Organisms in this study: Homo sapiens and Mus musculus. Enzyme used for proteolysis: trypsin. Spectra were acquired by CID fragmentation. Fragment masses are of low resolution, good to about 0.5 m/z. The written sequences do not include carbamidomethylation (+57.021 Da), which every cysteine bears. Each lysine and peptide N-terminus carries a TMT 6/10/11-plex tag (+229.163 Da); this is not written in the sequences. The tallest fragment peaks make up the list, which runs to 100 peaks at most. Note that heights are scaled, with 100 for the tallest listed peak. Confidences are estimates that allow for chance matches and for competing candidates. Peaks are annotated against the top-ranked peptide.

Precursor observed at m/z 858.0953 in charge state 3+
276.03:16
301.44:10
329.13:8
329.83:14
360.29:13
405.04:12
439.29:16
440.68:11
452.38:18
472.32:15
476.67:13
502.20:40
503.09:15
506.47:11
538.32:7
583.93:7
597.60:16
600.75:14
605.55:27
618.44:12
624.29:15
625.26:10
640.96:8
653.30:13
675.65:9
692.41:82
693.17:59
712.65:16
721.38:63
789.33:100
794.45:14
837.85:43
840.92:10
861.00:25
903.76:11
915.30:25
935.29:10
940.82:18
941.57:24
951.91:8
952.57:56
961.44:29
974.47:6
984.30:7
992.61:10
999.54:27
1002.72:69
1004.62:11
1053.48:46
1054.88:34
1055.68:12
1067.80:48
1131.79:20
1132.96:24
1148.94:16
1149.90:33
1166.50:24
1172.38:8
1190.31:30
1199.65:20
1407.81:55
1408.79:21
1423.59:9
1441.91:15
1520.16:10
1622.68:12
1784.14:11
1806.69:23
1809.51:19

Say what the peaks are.
276.03 y2 +TR; 439.29 y3 +Y; 538.32 y4 +V; 789.33 y6 +HN; 952.57 y7 +Y; 476.67 y7++; 1053.48 y8 +T; 1166.50 y9 +L; 583.93 y9++; 721.38 y11++ +CD; 940.82 y15++; 984.30 y16++ +S; 329.13 b1 +V; 605.55 b3 +YL; 692.41 b4 +S; 452.38 b6++ +PN; 1002.72 b7 +V; 1131.79 b8 +E; 961.44 b14++; 1067.80 b16++ +NV; 1148.94 b17++ +Y; 1199.65 b18++ +T; 951.91 b14-H2O++; 974.47 a7

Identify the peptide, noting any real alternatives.
VYLSPNVECDLTYHNVYTR
How sure: 99%

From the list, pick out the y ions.
y2, y3, y4, y6, y7, y8, y9, y11, y15 and y16.

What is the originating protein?
Ubiquitin-protein ligase E3A (Ube3a, O08759, Mus musculus), residues 256 to 274.

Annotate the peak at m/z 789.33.
Ion y6 is the peak at m/z 789.33: the last 6 residues (HNVYTR), charge 1+.

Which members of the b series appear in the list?
b1, b3, b4, b6, b7, b8, b14, b16, b17 and b18.